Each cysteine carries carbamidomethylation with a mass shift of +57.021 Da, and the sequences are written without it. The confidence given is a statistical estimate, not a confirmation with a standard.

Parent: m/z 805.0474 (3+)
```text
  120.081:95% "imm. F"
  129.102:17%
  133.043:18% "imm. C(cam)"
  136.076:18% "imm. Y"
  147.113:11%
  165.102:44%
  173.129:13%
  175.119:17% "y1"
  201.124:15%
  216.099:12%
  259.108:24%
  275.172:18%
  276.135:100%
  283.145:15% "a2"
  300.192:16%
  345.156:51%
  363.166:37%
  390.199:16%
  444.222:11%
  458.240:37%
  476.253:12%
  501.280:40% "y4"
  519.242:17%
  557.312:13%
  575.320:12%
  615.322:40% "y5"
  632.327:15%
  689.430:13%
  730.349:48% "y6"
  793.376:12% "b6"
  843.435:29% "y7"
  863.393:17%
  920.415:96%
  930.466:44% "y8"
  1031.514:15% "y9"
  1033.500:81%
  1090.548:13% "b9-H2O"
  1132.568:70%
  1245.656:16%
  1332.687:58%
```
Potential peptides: {"FYTMHLTTLCNTSLDNPTQR": "strong"}
PTMs: only the fixed ones; Theoretical neutral mass: 2412.1202 Da; Precursor error: +0.1 ppm; Bond coverage: 8 of 19; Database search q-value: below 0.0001; Source protein: ATP synthase mitochondrial F1 complex assembly factor 2 (Atpaf2, Q91YY4); Location: 103-122; Taxon: Mus musculus
Probable co-eluting peptide: FQSIVIGCALEDQK [z=2] - 147.113 y1; 275.172 y2; 276.135 b2; 363.166 b3; 390.199 y3; 476.253 b4; 519.242 y4; 575.320 b5; 632.327 y5; 863.393 y7; 920.415 y8; 1033.500 y9; 1132.568 y10; 1245.656 y11; 1332.687 y12

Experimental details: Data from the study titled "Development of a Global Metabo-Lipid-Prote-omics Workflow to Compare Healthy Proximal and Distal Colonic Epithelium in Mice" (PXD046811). The origin of the sample is Mus musculus. Sample conditions: genotype: wild type; health: healthy. Digest: trypsin. Peptides were fragmented with HCD and the spectra were recorded on Q Exactive HF-X.